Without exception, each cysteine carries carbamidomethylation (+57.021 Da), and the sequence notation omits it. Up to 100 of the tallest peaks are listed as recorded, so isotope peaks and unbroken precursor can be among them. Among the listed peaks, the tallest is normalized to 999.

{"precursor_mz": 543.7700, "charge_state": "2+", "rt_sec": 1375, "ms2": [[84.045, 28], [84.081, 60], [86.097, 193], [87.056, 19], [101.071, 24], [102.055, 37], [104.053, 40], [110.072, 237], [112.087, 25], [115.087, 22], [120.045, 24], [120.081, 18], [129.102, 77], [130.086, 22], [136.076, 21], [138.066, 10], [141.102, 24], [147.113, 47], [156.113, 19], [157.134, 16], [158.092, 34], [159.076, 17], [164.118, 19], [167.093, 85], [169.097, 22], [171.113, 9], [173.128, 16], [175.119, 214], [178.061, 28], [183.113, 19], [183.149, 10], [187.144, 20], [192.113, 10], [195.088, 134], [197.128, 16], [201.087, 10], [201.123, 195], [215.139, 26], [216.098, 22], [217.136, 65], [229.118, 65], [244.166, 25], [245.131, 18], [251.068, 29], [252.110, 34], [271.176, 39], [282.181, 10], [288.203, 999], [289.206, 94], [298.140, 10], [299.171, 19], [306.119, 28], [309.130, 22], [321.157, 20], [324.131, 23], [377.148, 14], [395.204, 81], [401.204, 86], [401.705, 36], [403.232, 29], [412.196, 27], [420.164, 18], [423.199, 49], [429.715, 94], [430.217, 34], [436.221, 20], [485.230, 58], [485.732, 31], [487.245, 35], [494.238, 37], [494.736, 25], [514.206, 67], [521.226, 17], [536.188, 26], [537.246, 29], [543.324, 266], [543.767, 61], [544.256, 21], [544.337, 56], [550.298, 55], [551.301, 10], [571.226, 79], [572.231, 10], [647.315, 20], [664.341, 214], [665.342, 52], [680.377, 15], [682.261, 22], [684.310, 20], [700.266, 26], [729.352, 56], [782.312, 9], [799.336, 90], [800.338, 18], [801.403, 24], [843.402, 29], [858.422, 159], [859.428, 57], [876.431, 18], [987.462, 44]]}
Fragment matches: 175.119 (y1 +R), 288.203 (y2 +I), 403.232 (y3 +D), 550.298 (y4 +F), 664.341 (y5 +N), 801.403 (y6 +H), 401.204 (y6^2), 858.422 (y7 +G), 429.715 (y7^2), 987.462 (y8 +E), 494.238 (y8^2), 229.118 (b2 +VE), 423.199 (b4 +GH), 537.246 (b5 +N), 684.310 (b6 +F), 799.336 (b7 +D), 158.092 (y1-17), 271.176 (y2-17), 647.315 (y5-17), 485.230 (y8-18^2), 782.312 (b7-17), 201.123 (a2), 395.204 (a4), 543.767 (precursor^2), 167.093 (int GH-28), 195.088 (int GH), 252.110 (int HN), 306.119 (int EGH-18), 309.130 (int GHN), 324.131 (int EGH), 377.148 (int NFD), 514.206 (int HNFD), 84.045 (imm E-18), 86.097 (imm L/I), 87.056 (imm N), 102.055 (imm E), 110.072 (imm H), 112.087 (imm R-17), 120.081 (imm F), 289.206 (y2 isotope), 401.705 (y6^2 isotope), 430.217 (y7^2 isotope), 485.732 (y8-18^2 isotope), 494.736 (y8^2 isotope), 551.301 (y4 isotope), 665.342 (y5 isotope), 800.338 (b7 isotope), 859.428 (y7 isotope)
Putative peptide: VEGHNFDIR
Est. probability: 99%
Molecular formula: C47H71N15O15
Theoretical neutral mass: 1085.5254 Da
Precursor mass error: +0.0 ppm
Cleavages seen: 8 of 8
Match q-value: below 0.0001
Source protein: Protein translocase subunit SecA (secA, Q1D1H8)
Order not shown by the fragments: none

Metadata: The analysed material came from Myxococcus xanthus DK 1622. Experimental condition: strain: DK1622 derivative. The peptides result from digestion with trypsin. Which instrument? Q Exactive.